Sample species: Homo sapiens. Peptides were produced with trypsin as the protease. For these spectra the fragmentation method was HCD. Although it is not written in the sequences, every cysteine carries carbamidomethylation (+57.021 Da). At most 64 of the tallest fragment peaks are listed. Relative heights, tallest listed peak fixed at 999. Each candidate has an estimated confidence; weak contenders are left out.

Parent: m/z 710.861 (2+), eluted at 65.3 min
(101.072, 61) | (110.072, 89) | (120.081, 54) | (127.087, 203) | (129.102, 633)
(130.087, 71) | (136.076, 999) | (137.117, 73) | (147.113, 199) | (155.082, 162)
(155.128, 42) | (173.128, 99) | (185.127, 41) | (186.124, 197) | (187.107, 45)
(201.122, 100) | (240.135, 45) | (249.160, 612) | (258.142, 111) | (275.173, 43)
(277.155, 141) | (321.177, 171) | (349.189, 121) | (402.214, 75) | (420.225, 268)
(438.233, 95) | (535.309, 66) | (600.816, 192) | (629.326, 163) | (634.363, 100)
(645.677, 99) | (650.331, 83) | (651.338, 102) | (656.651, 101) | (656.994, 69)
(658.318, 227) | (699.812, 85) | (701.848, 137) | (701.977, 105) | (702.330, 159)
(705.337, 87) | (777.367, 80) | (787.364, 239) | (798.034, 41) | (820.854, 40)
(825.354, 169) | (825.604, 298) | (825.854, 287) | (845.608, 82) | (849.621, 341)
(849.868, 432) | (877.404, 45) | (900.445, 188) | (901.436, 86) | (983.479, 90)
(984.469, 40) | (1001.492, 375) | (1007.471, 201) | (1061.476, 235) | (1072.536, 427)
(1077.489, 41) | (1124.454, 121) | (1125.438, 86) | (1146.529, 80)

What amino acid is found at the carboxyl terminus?
Lysine, K.

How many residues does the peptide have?
The peptide has 12 residues.

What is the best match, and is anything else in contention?
YGKATIEGYYQK
P(correct): 99%

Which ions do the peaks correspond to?
imm. Y = 136.08 | y1-H2O = 129.10 | y9 = 1072.54 | y8 = 1001.49 | b4 = 420.23 | y6 = 787.36 | y5 = 658.32 | y1 = 147.11 | internal GK = 186.12 | y10 2+ = 600.82 | y7 = 900.45 | y11 2+ = 629.33 | precursor-H2O 2+ = 701.85 | b3 = 349.19 | y2-NH3 = 258.14 | b6 = 634.36 | y3 = 438.23 | b9 = 983.48 | b10 = 1146.53 | b4-H2O = 402.21 | y1-NH3 = 130.09 | imm. Q = 101.07 | y2 = 275.17 | y8-NH3 = 984.47

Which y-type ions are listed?
y1, y2, y3, y5, y6, y7, y8, y9, y10 and y11.